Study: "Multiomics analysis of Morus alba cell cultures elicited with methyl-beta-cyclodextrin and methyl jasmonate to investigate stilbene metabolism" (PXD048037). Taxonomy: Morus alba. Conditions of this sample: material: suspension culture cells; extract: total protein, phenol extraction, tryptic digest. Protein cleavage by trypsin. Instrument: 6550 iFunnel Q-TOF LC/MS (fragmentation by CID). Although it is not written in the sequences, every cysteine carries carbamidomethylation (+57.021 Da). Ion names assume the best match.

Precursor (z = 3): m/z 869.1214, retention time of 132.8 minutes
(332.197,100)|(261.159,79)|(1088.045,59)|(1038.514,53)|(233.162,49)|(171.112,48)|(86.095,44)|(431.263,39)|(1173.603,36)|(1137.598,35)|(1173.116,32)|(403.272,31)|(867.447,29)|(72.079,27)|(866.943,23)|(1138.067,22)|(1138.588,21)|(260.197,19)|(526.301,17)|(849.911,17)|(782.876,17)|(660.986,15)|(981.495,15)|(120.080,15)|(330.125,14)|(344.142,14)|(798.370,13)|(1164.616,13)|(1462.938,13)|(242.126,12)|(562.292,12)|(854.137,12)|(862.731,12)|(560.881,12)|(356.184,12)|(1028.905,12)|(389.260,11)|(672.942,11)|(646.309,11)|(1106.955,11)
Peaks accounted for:
| m/z | ion |
|---|---|
| 260.197 | y2 +LK |
| 526.301 | y10++ |
| 866.943 | y15++ |
| 1038.514 | y18++ +DDI |
| 1088.045 | y19++ +V |
| 1137.598 | y20++ +V |
| 1173.116 | y21++ +A |
| 261.159 | b2 +LF |
| 332.197 | b3 +A |
| 431.263 | b4 +V |
| 1138.067 | b20++ |
| 1173.603 | b21++ +A |
| 233.162 | a2 |
| 403.272 | a4 |
| 171.112 | int. AV |
| 72.079 | imm. V |
| 86.095 | imm. L/I |
| 120.080 | imm. F |
| 867.447 | y15++ isotope |
Best hit: LFAVVDDIFCLFNGHIENVAALK (90%)
Modifications: only the fixed ones | Precursor error: +0.5 ppm | Share of listed intensity explained: 73% | Backbone bonds with an ion: 8 of 22 | Order not fixed by the main ion series: L1-F2, D6-I8, F9-N13, G14-A20, L22-K23